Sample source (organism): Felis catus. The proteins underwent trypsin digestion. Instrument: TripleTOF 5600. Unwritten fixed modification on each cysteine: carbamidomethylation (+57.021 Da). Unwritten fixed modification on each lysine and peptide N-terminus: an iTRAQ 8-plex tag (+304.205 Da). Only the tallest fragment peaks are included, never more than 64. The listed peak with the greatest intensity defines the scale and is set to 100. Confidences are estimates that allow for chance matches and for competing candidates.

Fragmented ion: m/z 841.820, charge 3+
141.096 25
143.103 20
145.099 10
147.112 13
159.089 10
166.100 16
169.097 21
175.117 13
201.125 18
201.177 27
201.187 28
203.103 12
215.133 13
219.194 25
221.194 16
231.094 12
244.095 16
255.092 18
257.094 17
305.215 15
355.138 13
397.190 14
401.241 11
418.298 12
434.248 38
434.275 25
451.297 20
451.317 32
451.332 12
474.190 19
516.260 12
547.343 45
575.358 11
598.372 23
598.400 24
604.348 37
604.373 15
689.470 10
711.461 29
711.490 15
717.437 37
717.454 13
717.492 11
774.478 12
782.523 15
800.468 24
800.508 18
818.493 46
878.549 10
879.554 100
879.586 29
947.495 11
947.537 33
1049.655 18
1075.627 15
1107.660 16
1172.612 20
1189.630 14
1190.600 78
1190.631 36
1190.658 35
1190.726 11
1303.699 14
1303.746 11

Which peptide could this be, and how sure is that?
- ELGLTEQDIIDLPALFK [0.99]

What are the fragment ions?
y1 451.317
y3 711.461
y4 782.523
y5 879.554
y7 1107.660
b1 434.248
b2 547.343
b4 717.437
b5 818.493
b6 947.537
b8 1190.631
b9 1303.699
b5-H2O 800.468
b8-H2O 1172.612